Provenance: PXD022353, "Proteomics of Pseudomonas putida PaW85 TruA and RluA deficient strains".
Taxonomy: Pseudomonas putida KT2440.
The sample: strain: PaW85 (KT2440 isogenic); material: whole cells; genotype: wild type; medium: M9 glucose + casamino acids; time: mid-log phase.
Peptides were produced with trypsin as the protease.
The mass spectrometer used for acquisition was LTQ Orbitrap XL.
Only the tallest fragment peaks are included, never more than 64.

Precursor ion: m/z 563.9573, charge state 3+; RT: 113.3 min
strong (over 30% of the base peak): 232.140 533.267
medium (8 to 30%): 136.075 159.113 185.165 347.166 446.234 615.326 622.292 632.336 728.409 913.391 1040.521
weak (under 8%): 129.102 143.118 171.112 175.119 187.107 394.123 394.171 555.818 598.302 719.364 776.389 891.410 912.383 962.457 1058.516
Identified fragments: 175.119 y1; 232.140 y2; 347.166 y3; 446.234 y4; 533.267 y5; 632.336 y6; 719.364 y7; 776.389 y8; 891.410 y9; 962.457 y10; 615.326 b6; 728.409 b7; 1058.516 b11; 598.302 b6-NH3; 1040.521 b11-H2O; 159.113 SV-CO internal; 187.107 SV internal
Proposed peptide: GKLNMAIADGSVSVDGR 98%
Mods: none
Chemical formula: C69H120N22O25S
Theoretical neutral mass: 1688.8516 Da
Precursor error: -0.9 ppm
Protein match: 3-hydroxydecanoyl-[acyl-carrier-protein] dehydratase (fabA, Q88FC4)
Neutral mass: 1688.850 Da
Residues whose order the peaks leave open: G1-A6